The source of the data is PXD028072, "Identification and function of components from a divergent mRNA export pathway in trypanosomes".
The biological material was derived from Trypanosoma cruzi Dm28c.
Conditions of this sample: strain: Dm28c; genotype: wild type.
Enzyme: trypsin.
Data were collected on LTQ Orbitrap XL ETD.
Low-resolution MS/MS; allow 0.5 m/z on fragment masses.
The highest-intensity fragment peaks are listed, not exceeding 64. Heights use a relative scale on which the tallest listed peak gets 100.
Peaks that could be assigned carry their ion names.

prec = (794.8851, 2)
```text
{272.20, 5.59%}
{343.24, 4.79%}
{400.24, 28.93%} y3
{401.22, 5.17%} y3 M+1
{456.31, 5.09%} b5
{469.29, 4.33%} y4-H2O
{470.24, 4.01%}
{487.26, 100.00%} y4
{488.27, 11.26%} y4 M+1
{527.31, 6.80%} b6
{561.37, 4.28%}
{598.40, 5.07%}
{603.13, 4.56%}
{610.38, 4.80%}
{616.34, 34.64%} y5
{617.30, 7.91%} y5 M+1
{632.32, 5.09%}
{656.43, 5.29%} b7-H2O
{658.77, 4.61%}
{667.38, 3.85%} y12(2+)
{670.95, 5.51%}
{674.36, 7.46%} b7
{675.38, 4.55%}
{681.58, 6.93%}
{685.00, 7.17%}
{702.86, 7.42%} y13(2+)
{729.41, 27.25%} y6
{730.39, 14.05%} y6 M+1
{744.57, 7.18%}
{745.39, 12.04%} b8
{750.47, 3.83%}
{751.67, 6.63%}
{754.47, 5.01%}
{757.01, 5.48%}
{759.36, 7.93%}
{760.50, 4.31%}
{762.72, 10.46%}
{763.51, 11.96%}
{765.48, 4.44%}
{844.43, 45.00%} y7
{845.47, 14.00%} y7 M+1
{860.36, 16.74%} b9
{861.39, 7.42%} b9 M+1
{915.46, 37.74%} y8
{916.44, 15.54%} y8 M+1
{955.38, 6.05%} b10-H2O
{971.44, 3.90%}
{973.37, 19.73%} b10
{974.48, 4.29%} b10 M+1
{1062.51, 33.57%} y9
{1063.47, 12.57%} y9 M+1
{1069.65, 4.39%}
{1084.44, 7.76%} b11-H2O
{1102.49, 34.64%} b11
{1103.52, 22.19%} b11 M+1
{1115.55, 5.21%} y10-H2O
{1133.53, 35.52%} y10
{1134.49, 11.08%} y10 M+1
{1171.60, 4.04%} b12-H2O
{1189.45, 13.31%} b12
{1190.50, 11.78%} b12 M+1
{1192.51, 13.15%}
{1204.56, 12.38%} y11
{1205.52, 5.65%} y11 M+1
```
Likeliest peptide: LAAEAAM[Oxidation]ADLESPQR [99%]
Modifications: oxidation on M7
Monoisotopic mass: 1587.7563 Da
Error: -0.4 ppm
Matched intensity: 81%
Cleavages seen: 11 of 14
Observed mass: 1587.756 Da
Order taken from the database: L1-A2, P13-R15